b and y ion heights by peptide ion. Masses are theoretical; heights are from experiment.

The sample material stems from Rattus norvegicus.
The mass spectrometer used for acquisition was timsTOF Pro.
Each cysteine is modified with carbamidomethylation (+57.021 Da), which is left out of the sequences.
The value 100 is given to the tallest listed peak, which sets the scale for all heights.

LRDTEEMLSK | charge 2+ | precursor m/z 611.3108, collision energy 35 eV
270.1924 ... 49 b2
347.2289 ... 35 y3
385.2194 ... 32 b3
478.2694 ... 46 y4
486.2671 ... 58 b4
607.3120 ... 17 y5
615.3097 ... 97 b5
744.3522 ... 84 b6
837.4022 ... 57 y7
875.3928 ... 100 b7
952.4292 ... 37 y8
988.4768 ... 69 b8
1075.5088 ... 98 b9
1108.5303 ... 45 y9

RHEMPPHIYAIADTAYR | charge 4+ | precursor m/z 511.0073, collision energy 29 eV
255.6372 ... 77 y4++
409.2194 ... 29 y3
423.2099 ... 25 b3
443.2111 ... 100 b7++
499.7531 ... 58 b8++
510.2671 ... 27 y4
581.2847 ... 71 b9++
616.8033 ... 66 b10++
696.3311 ... 66 y6
708.8639 ... 52 b12++
766.3774 ... 43 b13++
809.4152 ... 79 y7
885.4148 ... 28 b7

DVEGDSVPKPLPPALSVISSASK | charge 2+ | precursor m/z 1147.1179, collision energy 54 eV
305.1819 ... 100 y3
592.3301 ... 34 y6
603.2256 ... 89 b6
927.4418 ... 64 b9
962.5517 ... 53 y10
1137.5786 ... 96 b11
1156.6572 ... 13 y12
1366.7941 ... 30 y14
1515.8053 ... 69 b15

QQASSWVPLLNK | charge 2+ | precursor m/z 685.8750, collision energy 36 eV
257.1244 ... 14 b2
261.1557 ... 36 y2
328.1616 ... 38 b3
374.2398 ... 9 y3
487.3239 ... 34 y4
584.3766 ... 100 y5
683.4450 ... 40 y6
688.3049 ... 42 b6
787.3734 ... 42 b7
869.5244 ... 40 y7
884.4261 ... 19 b8
956.5564 ... 24 y8
1043.5884 ... 54 y9
1114.6255 ... 30 y10

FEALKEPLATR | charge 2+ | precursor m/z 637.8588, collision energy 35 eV
277.1183 ... 46 b2
348.1554 ... 20 b3
460.2878 ... 34 y4
461.2395 ... 28 b4
557.3406 ... 100 y5
589.3344 ... 28 b5
686.3832 ... 9 y6
718.3770 ... 35 b6
814.4781 ... 98 y7
927.5622 ... 21 y8
998.5993 ... 28 y9

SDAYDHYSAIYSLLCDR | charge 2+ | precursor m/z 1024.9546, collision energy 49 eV
437.1667 ... 81 b4
552.1936 ... 87 b5
563.2606 ... 49 y4
689.2526 ... 89 b6
763.3767 ... 100 y6
852.3159 ... 70 b7
926.4400 ... 27 y7
939.3479 ... 66 b8
1039.5240 ... 90 y8
1197.5933 ... 34 y10
1286.5323 ... 30 b11
1360.6566 ... 30 y11

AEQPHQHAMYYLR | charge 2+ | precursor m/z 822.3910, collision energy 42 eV
288.2030 ... 73 y2
329.1456 ... 62 b3
426.1983 ... 41 b4
563.2573 ... 86 b5
614.3297 ... 100 y4
691.3158 ... 51 b6
745.3702 ... 60 y5
816.4073 ... 66 y6
828.3748 ... 96 b7
899.4119 ... 67 b8
953.4662 ... 53 y7
1081.5248 ... 58 y8
1218.5836 ... 35 y9
1315.6365 ... 31 y10

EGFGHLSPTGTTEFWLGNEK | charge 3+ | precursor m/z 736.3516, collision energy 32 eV
276.1554 ... 18 y2
373.6952 ... 10 y6++
390.1983 ... 18 y3
391.1612 ... 7 b4
413.1981 ... 14 b8++
447.2198 ... 96 y4
447.2294 ... 15 y7++
463.7220 ... 27 b9++
492.2327 ... 6 b10++
511.7507 ... 12 y8++
528.2202 ... 7 b5
542.7565 ... 47 b11++
560.3038 ... 38 y5
562.2745 ... 39 y9++
593.2804 ... 31 b12++
612.7984 ... 9 y10++
641.3042 ... 26 b6
641.3091 ... 14 y11++
657.8017 ... 46 b13++
728.3362 ... 23 b7
731.3359 ... 30 b14++
740.3594 ... 19 y13++
746.3832 ... 100 y6
783.8754 ... 10 y14++
824.3755 ... 21 b15++
825.3890 ... 18 b8
840.4174 ... 9 y15++
880.9175 ... 9 b16++
893.4516 ... 90 y7
908.9468 ... 7 y16++
909.4283 ... 8 b17++
926.4366 ... 7 b9
937.4576 ... 4 y17++
966.4498 ... 7 b18++
983.4581 ... 32 b10
1022.4942 ... 33 y8
1030.9711 ... 6 b19++
1039.5026 ... 5 y19++
1084.5059 ... 17 b11
1123.5419 ... 17 y9
1185.5535 ... 12 b12
1224.5895 ... 3 y10
1281.6110 ... 8 y11
1314.5961 ... 10 b13
1382.6587 ... 2 y12
1461.6644 ... 1 b14
1566.7434 ... 1 y14

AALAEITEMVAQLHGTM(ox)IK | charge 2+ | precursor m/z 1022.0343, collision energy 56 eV
456.2453 ... 52 b5
508.2799 ... 20 y4
565.3014 ... 30 y5
569.3293 ... 54 b6
670.3770 ... 100 b7
702.3604 ... 37 y6
799.4196 ... 83 b8
815.4444 ... 54 y7
930.4601 ... 37 b9
1014.5401 ... 41 y9
1113.6085 ... 56 y10
1244.6489 ... 45 y11
1373.6915 ... 25 y12
1474.7393 ... 37 y13

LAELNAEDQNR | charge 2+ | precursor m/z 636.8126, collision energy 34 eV
314.1711 ... 27 b3
417.2205 ... 33 y3
427.2551 ... 33 b4
532.2474 ... 23 y4
541.2980 ... 22 b5
612.3351 ... 32 b6
661.2900 ... 100 y5
732.3271 ... 32 y6
846.3701 ... 61 y7
959.4541 ... 26 y8
1088.4967 ... 25 y9
1159.5338 ... 34 y10